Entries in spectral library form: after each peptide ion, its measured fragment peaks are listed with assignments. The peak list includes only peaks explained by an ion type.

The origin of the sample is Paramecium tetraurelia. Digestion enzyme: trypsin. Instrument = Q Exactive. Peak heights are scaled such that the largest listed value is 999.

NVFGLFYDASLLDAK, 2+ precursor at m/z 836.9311
120.08  276 = immonium F
129.10  50 = y1-H2O+
136.08  45 = immonium Y
147.11  48 = y1+
186.12  999 = a2+
201.12  16 = y2-NH3+
205.10  112 = internal FG
214.12  408 = b2+
218.15  132 = y2+
233.16  20 = internal LF-CO
261.16  15 = internal LF
304.17  21 = internal VFG
318.18  148 = internal FGL
333.18  126 = y3+
343.18  52 = b3-H2O+
361.19  157 = b3+
401.18  60 = b4-NH3+
418.21  140 = b4+
426.17  28 = internal FYD
446.26  140 = y4+
503.30  22 = a5+
531.29  51 = b5+
559.35  82 = y5+
646.38  138 = y6+
717.42  173 = y7+
832.44  216 = y8+
995.50  456 = y9+
1142.57  475 = y10+
1255.65  63 = y11+
1312.68  199 = y12+
1459.75  209 = y13+
Reliability: near certain, 99%

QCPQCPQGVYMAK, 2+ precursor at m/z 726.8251
104.05  108 = immonium M
130.09  98 = y1-NH3+
136.08  191 = immonium Y
147.11  202 = y1+
198.12  102 = internal PQ-CO
200.14  42 = y2-H2O+
204.08  266 = a2+
214.06  236 = b2-H2O+
218.15  227 = y2+
226.12  683 = internal PQ
232.08  178 = b2+
301.13  60 = a3+
311.12  42 = b3-H2O+
312.10  157 = b3-NH3+
329.13  593 = b3+
349.19  152 = y3+
382.21  126 = internal PQGV
440.16  71 = b4-NH3+
447.23  141 = y8++
512.25  321 = y4+
542.18  50 = b5-H2O+
545.27  58 = internal PQGVY
602.78  151 = y11-NH3++
611.29  455 = y11++
668.34  220 = y6+
676.31  82 = internal PQGVYM
824.31  72 = b8-H2O+
893.45  999 = y8+
996.46  647 = y9+
1086.44  78 = b10-H2O+
1107.49  128 = y10-NH3+
1124.52  109 = y10+
1221.58  417 = y11+
Reliability: near certain, 99%

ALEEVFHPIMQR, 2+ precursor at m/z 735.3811
102.06  43 = immonium E
104.05  75 = immonium M
110.07  177 = immonium H
120.08  43 = immonium F
157.13  240 = a2+
175.12  82 = y1+
185.13  233 = b2+
201.12  23 = internal EV-CO
229.12  18 = internal EV
231.10  14 = internal EE-CO
243.14  17 = internal LE
257.14  21 = internal FH-CO
259.09  123 = internal EE
285.14  46 = internal FH
303.18  18 = y2+
314.17  112 = b3+
340.15  50 = internal EEV-H2O
358.16  52 = internal EEV
372.18  28 = internal LEE
391.21  96 = y6++
415.22  25 = a4+
434.22  52 = y3+
443.21  162 = b4+
471.25  18 = internal LEEV
513.24  20 = internal EVFH
514.29  71 = y8++
542.28  72 = b5+
547.30  48 = y4+
627.32  26 = y5-NH3+
634.31  57 = y10-H2O++
643.32  123 = y10++
644.36  999 = y5+
699.86  55 = y11++
781.41  482 = y6+
798.41  63 = a7+
826.40  83 = b7+
928.48  546 = y7+
1027.56  171 = y8+
1156.59  120 = y9+
1268.61  18 = y10-NH3+
1285.63  138 = y10+
Reliability: near certain, 99%